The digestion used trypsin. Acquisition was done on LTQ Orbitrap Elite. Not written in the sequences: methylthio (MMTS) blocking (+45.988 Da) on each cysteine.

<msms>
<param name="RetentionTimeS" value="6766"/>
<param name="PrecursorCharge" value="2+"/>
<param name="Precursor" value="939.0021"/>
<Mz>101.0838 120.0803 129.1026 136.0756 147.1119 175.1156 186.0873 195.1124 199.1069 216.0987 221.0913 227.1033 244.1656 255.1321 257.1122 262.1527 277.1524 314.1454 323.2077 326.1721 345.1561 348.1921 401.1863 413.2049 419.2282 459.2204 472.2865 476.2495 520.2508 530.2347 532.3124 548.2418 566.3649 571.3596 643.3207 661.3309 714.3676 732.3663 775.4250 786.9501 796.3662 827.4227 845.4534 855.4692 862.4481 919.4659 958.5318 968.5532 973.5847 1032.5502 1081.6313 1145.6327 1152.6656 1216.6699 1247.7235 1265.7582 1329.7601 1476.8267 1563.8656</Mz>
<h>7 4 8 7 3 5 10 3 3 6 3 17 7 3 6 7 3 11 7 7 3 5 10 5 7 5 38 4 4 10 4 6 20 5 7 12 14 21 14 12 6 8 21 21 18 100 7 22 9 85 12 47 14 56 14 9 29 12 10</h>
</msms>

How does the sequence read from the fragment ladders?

The precursor ion (m/z 939.0021, charge 2+) has a neutral mass of 1875.990 Da.

y ladder, read from the C-terminal end, beginning with water plus a proton (19.018):
y1 175.1156: +156.0978 = R
y2 262.1527: +87.0371 = S
y4 472.2865: +210.1338 = a gap that could be L/I + P
y5 571.3596: +99.0731 = V
y7 775.4250: +204.0654 = a gap that could be G + M(+15.99)
y8 862.4481: +87.0231 = S
y9 919.4659: +57.0178 = G
y10 1032.5502: +113.0843 = L/I
y11 1145.6327: +113.0825 = L/I
y12 1216.6699: +71.0372 = A
y13 1329.7601: +113.0902 = L/I
y14 1476.8267: +147.0666 = F
y15 1563.8656: +87.0389 = S
Last y ion to whole peptide (MH+): 313.13 = a gap, not read here

The b series is read from the N-terminus and starts from a proton (1.007):
b2 186.0873: +185.0800 = a gap that could be A + N, or G + Q
b3 314.1454: +128.0581 = Q
b5 548.2418: +234.0964 = a gap that could be A + Y, or F + S, or H + P
b6 661.3309: +113.0891 = L/I
b7 732.3663: +71.0354 = A
b8 845.4534: +113.0871 = L/I
b9 958.5318: +113.0784 = L/I

These singly charged ions give only part of the sequence: <gap 185.0800>QSFLALLGS<gap 204.0654>V<gap 210.1338>SR. L = Leu or Ile.

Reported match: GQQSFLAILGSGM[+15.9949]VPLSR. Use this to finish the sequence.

The gap of 185.0800 is GQ, calculated 185.080.
The gap of 204.0654 is GM[+15.9949], calculated 204.057.
The gap of 210.1338 is PL, calculated 210.137.
Its calculated mass is 1875.988 Da, and the precursor gives 1875.990.

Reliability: firm
Labelled peaks:
F immonium 120.08
y(1) 175.12
b(2) 186.09
internal QS 216.10
y(2) 262.15
b(3) 314.15
internal SFL 348.19
internal GM[+15.9949]VP 401.19
internal SFLA 419.23
y(4) 472.29
internal QSFL 476.25
a(5) 520.25
b(5)-H2O 530.23
b(5) 548.24
y(5) 571.36
b(6)-H2O 643.32
b(6) 661.33
b(7)-H2O 714.37
b(7) 732.37
y(7) 775.43
b(8) 845.45
y(9)-CH4SO 855.47
y(8) 862.45
y(9) 919.47
b(9) 958.53
y(10)-CH4SO 968.55
y(10) 1032.55
y(11)-CH4SO 1081.63
y(11) 1145.63
y(12)-CH4SO 1152.67
y(12) 1216.67
y(13)-CH4SO 1265.76
y(13) 1329.76
y(14) 1476.83
y(15) 1563.87